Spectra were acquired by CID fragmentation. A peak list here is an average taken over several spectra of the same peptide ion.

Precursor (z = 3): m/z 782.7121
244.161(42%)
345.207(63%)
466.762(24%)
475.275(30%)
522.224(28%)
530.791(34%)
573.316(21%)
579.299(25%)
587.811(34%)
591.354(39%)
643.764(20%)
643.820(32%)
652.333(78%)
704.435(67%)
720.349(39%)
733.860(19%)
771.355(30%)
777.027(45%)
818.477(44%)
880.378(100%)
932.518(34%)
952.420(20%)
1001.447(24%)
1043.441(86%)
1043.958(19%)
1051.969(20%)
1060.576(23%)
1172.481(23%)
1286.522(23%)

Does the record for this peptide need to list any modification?
Yes, modified as follows: carbamidomethylation on C13 and oxidation on M14.

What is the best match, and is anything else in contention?
ILNHLINNQNEYC[+57.0215]M[+15.9949]EVTPK
Confidence: near certain, 99%

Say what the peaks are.
244.16 is y(2)+ +PK, 345.21 is y(3)+ +T, 573.32 is y(5)+ +EV, 720.35 is y(6)+ +M[+15.9949], 880.38 is y(7)+ +C[+57.0215], 1043.44 is y(8)+ +Y, 522.22 is y(8)++, 1172.48 is y(9)+ +E, 1286.52 is y(10)+ +N, 643.76 is y(10)++, 591.35 is b(5)+, 704.44 is b(6)+ +I, 818.48 is b(7)+ +N, 932.52 is b(8)+ +N, 466.76 is b(8)++, 1060.58 is b(9)+ +Q, 530.79 is b(9)++, 587.81 is b(10)++ +N, 652.33 is b(11)++ +E, 733.86 is b(12)++ +Y, 1001.45 is b(16)++, 1051.97 is b(17)++ +T, 579.30 is b(10)-NH3++, 643.82 is b(11)-NH3++, 777.03 is precursor-NH3+++

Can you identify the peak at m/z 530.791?
Assignment for m/z 530.791: b(9)++, i.e. the first 9 residues (ILNHLINNQ), charge 2+.